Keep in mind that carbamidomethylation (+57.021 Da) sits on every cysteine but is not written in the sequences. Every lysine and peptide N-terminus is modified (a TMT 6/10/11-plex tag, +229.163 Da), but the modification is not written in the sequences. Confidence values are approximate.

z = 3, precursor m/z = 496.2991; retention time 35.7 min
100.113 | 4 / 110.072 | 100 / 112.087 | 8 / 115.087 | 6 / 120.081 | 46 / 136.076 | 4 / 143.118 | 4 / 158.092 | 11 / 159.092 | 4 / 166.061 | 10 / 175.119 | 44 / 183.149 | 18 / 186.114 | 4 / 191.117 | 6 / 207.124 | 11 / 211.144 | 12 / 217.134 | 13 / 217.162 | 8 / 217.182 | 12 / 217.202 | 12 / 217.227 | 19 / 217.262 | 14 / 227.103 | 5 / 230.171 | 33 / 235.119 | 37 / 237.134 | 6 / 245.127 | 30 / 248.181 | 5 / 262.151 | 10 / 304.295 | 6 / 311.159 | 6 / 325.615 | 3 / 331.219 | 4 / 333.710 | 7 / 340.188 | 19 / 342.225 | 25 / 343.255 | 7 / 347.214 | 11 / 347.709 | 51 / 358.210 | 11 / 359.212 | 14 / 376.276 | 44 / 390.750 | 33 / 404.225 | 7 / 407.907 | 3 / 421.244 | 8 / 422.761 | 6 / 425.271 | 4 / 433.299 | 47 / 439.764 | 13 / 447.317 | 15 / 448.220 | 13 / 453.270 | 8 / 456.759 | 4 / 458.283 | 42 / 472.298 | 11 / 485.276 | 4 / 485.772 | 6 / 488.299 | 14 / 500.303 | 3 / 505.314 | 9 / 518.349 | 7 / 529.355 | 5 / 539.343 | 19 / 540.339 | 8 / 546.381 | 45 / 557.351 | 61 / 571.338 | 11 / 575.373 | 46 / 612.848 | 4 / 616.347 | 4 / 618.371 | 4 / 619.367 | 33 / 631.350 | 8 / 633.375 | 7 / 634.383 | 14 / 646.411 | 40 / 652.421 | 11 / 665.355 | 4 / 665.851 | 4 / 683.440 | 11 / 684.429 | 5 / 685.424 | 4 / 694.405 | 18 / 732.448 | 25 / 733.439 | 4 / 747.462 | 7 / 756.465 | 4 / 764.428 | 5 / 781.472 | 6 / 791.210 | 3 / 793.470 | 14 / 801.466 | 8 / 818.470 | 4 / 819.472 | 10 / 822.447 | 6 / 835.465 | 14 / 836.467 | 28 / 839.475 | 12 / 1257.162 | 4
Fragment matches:
376.276	y1
447.317	y2
518.349	y3
575.373	y4
646.411	y5
793.470	y6
343.255	b1
458.283	b2
557.351	b3
694.405	b4
347.709	b4(2+)
421.244	b5(2+)
456.759	b6(2+)
485.276	b7(2+)
539.343	b3-H2O
529.355	a3
110.072	immonium H
120.081	immonium F
230.171	cleaved tag
Plausible peptides:
#1 LDVHFAGAAK (0.99)
PTMs: only the fixed ones
Calculated monoisotopic mass: 1485.8709 Da
Mass error: +3.0 ppm
Intensity explained: 38%
Backbone bonds with an ion: 9 of 9
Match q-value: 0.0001
Measured neutral mass: 1485.875 Da
Order taken from the database: none

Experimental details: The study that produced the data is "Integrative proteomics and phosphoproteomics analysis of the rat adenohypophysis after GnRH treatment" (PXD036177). The sample was prepared from Rattus norvegicus. Sample details: material: adenohypophysis; multiplexed conditions: negative control and GnRH (gonadorelin) treated. Proteins were proteolysed with trypsin. Mass spectrometer Q Exactive HF, fragmentation HCD.